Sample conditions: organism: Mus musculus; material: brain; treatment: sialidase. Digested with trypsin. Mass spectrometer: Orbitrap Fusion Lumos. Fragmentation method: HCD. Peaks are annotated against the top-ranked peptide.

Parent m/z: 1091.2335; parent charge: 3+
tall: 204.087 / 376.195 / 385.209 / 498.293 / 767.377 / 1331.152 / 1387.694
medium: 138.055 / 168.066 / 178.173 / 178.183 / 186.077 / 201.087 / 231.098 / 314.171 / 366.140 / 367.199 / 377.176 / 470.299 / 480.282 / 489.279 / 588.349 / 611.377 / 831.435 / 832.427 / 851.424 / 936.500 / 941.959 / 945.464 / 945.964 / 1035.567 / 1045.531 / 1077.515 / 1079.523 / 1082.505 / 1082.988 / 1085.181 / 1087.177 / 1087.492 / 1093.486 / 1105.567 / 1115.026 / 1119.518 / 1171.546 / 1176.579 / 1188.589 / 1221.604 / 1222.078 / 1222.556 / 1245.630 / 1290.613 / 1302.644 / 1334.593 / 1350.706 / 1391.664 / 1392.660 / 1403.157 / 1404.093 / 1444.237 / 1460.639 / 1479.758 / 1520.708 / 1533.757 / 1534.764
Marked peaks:
- y(13)+, 1533.757
- y(13)++, 767.377
- y(15)++, 851.424
- y(17)++, 945.464
- y(19)++, 1045.531
- y(22)++, 1188.589
- y(24)++, 1302.644
- y(25)++, 1331.152
- y(26)++, 1387.694
- y(27)++, 1444.237
- y(28)++, 1479.758
- b(2)+, 201.087
- b(3)+, 314.171
- b(4)+, 385.209
- b(5)+, 498.293
- b(6)+, 611.377
- b(4)-H2O+, 367.199
- b(5)-H2O+, 480.282
- a(5)+, 470.299
- y(17)++ 13C, 945.964
- y(13)+ 13C, 1534.764
Candidate sequences:
1. EALAIIGDINTATVSTPAPPPVDDSWLQHSR | strong, 90%
Modifications: none | Elemental formula: C144H227N39O48 | Theoretical neutral mass: 3270.6521 Da | Precursor error: +8.1 ppm | Intensity explained: 49% | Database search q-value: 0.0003 | Protein match: Dynamin-3 (Dnm3, Q8BZ98) | Species: Mus musculus | Measured neutral mass: 3270.679 Da | Residues whose order the peaks leave open: E1-A2, D8-I9, N10-A12, T13-V14, S15-T16, P17-A18, P19-R31